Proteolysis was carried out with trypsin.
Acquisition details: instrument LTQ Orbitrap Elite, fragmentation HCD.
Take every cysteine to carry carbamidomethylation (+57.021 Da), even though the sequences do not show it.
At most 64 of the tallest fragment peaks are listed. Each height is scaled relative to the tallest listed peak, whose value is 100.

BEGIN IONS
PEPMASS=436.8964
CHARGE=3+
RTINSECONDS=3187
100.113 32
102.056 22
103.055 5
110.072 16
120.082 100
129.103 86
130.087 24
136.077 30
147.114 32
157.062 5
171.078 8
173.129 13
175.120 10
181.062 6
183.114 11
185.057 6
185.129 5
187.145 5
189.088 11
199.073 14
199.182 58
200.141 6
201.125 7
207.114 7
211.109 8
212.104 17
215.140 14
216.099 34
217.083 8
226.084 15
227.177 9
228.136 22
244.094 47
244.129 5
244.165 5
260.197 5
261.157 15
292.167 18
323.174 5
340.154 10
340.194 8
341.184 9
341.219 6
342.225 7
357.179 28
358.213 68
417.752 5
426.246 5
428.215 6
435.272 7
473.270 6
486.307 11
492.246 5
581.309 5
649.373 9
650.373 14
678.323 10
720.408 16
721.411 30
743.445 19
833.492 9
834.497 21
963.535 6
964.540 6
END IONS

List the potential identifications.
{"FSEEAEKDLIK": 0.99}

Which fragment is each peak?
147.114: y1
260.197: y2
187.145: y3++
473.270: y8++
581.309: y10++
129.103: y1-H2O
130.087: y1-NH3
207.114: a2
102.056: imm(E)
120.082: imm(F)

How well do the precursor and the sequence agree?
The calculated m/z is 436.8942, so the error is +4.9 ppm.

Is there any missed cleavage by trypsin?
The number of missed sites is 1: after K7.

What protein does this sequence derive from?
Ist2p (IST2, A0A1D8PE41), residues 69 to 79.

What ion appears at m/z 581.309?
The peak at m/z 581.309 is y10++: the last 10 residues (SEEAEKDLIK), charge 2+.